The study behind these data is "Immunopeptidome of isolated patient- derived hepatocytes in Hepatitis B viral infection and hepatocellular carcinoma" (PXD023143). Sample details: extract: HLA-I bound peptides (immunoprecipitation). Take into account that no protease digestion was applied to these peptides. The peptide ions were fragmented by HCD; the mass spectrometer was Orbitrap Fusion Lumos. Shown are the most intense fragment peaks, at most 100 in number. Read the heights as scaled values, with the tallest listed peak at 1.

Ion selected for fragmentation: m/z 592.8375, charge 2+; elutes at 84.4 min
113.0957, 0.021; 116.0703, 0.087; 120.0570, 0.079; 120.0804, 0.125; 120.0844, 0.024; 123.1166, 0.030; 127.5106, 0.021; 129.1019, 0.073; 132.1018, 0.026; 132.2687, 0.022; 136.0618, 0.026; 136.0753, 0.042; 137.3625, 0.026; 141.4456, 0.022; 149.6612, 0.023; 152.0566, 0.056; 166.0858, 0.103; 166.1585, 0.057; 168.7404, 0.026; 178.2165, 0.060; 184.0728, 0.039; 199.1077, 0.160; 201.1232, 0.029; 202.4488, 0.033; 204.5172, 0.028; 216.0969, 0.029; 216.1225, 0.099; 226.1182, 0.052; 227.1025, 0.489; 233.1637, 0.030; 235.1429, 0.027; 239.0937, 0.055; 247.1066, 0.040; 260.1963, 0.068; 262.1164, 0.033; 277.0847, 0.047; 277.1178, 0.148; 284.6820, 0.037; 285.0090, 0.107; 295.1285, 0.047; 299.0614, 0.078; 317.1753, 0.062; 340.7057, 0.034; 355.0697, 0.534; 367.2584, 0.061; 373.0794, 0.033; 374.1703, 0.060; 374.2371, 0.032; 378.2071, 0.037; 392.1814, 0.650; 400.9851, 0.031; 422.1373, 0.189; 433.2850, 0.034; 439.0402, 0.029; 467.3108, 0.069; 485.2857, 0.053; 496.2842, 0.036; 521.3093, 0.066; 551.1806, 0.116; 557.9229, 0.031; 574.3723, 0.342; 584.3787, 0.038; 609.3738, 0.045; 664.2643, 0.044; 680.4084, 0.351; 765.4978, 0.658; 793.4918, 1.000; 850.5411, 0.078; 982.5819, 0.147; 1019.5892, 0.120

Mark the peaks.
120.0804 -> F immonium | 166.0858 -> y1 | 277.1178 -> y2-H2O | 295.1285 -> y2 | 340.7057 -> b6++ | 374.1703 -> y3-H2O | 392.1814 -> y3 | 496.2842 -> b4 | 609.3738 -> b5 | 680.4084 -> b6 | 765.4978 -> a7 | 793.4918 -> b7 | 1019.5892 -> b9

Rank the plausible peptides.
RLPEIAIPEF [99%]

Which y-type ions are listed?
y1, y2 and y3.